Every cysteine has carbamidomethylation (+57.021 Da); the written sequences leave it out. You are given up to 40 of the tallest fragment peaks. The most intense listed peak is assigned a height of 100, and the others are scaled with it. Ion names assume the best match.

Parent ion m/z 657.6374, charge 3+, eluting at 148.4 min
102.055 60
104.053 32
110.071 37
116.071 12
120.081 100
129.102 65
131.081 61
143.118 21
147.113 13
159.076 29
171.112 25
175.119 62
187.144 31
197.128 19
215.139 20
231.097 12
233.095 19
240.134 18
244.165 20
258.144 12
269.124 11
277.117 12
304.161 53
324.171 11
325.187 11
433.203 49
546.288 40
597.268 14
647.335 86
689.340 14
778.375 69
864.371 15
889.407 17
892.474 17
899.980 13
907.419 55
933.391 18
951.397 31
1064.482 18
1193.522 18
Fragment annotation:
| m/z | ion |
|---|---|
| 175.119 | y1+ +R |
| 304.161 | y2+ +E |
| 433.203 | y3+ +E |
| 546.288 | y4+ +L |
| 647.335 | y5+ +T |
| 324.171 | y5++ |
| 778.375 | y6+ +M |
| 907.419 | y7+ +E |
| 159.076 | b2+ +SA |
| 864.371 | b8+ |
| 951.397 | b9+ +S |
| 1064.482 | b10+ +L |
| 1193.522 | b11+ +E |
| 597.268 | b11++ |
| 889.407 | y7-H2O+ |
| 933.391 | b9-H2O+ |
| 131.081 | a2+ |
| 187.144 | int. TL-CO |
| 197.128 | int. TL-H2O |
| 215.139 | int. TL |
| 233.095 | int. MT |
| 240.134 | int. EK-H2O |
| 258.144 | int. EK |
| 277.117 | int. FE |
| 102.055 | imm E |
| 104.053 | imm M |
| 120.081 | imm F |
Peptide: SAFEKGEDSLEMTLEER (confidence 99%)
PTMs: none
Elemental formula: C82H131N21O33S
Error: -1.8 ppm
Share of listed intensity explained: 78%
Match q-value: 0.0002
Source protein: BMA-TAG-273, isoform z (Bm6903, A0A1P6CAK3)
Taxon: Brugia malayi
Precursor neutral mass: 1969.890 Da

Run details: The sample was taken from Brugia malayi. The sample: material: whole worms; time: adult male; treatment: PNGase F deglycosylation in 18O water; extract: total tryptic peptides (no enrichment). The enzyme used for digestion was trypsin. Instrument for these spectra: Q Exactive.